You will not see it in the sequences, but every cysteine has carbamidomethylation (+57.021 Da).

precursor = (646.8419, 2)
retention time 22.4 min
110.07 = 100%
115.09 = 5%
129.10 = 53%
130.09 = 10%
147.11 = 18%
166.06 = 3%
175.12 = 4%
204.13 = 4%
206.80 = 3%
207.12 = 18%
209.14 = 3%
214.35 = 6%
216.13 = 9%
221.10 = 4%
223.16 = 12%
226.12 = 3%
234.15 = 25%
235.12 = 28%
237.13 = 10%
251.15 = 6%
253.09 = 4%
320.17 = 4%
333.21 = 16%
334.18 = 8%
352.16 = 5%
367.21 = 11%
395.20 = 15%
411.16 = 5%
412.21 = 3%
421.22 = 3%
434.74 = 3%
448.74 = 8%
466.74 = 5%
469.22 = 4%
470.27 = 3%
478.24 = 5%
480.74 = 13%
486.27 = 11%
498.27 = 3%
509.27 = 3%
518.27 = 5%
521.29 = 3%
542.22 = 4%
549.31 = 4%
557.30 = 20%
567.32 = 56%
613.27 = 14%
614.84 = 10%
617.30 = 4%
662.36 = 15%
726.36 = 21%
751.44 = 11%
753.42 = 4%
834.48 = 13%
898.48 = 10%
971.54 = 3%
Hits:
1. ASVHM[+15.9949]AIPHVSK, probability 99%
Molecular formula: C56H93N17O16S
Calculated monoisotopic mass: 1291.6707 Da
Explained intensity: 80%
Bond coverage: 9 of 11
Organism: Dreissena polymorpha
Stretches of unproven order: A1-V3
Marked peaks: immonium H (110.07) | y(5) (567.32) | y(1)-H2O (129.10) | PH internal (235.12) | y(2) (234.15) | b(7) (726.36) | PH-CO internal (207.12) | y(1) (147.11) | y(3) (333.21) | b(4) (395.20) | b(7)-CH4SO (662.36) | b(6) (613.27) | b(9) 2+ (480.74) | y(8)-CH4SO (834.48) | y(7) (751.44) | y(9)-CH4SO 2+ (486.27) | a(4) (367.21) | precursor-CH4SO 2+ (614.84) | y(1)-NH3 (130.09) | y(8) (898.48) | VH internal (237.13) | y(2)-H2O (216.13) | b(5)-CH4SO (478.24) | y(9) 2+ (518.27) | y(5)-H2O (549.31) | HM[+15.9949]AI internal (469.22) | VH-CO internal (209.14) | PHVS internal (421.22) | y(9)-CH4SO (971.54) | y(4) (470.27) | y(9)-H2O 2+ (509.27) | b(8) 2+ (412.21)

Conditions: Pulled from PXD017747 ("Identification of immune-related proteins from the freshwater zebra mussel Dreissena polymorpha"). Organism(s): Dreissena polymorpha. The peptides come from proteins digested with trypsin. Instrument = Q Exactive HF.